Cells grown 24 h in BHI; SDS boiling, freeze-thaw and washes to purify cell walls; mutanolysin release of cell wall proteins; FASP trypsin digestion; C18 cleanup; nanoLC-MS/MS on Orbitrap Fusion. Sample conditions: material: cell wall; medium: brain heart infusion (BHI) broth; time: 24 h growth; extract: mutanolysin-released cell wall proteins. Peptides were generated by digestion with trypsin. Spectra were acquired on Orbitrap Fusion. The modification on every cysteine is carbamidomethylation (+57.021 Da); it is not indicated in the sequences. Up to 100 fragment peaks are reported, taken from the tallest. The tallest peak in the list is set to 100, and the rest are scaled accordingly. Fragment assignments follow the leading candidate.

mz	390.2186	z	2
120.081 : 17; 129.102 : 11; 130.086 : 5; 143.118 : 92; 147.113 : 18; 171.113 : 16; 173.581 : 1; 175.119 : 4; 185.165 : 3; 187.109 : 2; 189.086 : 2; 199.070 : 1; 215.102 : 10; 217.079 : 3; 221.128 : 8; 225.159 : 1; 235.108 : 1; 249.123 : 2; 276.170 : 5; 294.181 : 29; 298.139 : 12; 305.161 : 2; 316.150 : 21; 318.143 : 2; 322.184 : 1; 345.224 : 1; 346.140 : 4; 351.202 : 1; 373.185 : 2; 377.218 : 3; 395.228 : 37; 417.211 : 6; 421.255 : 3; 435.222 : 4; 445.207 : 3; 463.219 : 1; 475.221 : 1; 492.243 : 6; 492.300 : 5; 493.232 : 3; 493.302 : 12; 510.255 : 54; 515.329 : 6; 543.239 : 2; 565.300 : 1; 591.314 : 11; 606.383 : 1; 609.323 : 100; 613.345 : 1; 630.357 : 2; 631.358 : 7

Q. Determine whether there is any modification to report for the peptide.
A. No reportable modification.

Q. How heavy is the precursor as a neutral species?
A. M = (m/z − 1.00728) × 2 = 778.423 Da.

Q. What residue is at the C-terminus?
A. Lysine [K].

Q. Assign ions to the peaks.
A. 120.081 imm. F, 129.102 y_1-H2O, 130.086 y_1-NH3, 143.118 a_2, 147.113 y_1, 171.113 b_2, 187.109 internal-VD-CO, 189.086 internal-DT-CO, 199.070 internal-DT-H2O, 215.102 internal-VD, 217.079 internal-DT, 221.128 internal-TF-CO, 249.123 internal-TF, 276.170 y_2-H2O, 294.181 y_2, 298.139 internal-VDT-H2O, 316.150 internal-VDT, 377.218 y_3-H2O, 395.228 y_3, 463.219 internal-VDTF, 492.243 y_4-H2O, 493.232 y_4-NH3, 510.255 y_4, 591.314 y_5-H2O, 609.323 y_5

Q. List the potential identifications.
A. GLVDTFK
P(correct): 99%

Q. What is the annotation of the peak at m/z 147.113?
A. Peak at m/z 147.113, assigned y_1: the last residue (K), charge 1+.

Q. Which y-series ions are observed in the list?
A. y1, y2, y3, y4 and y5.

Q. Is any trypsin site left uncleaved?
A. Count: 0.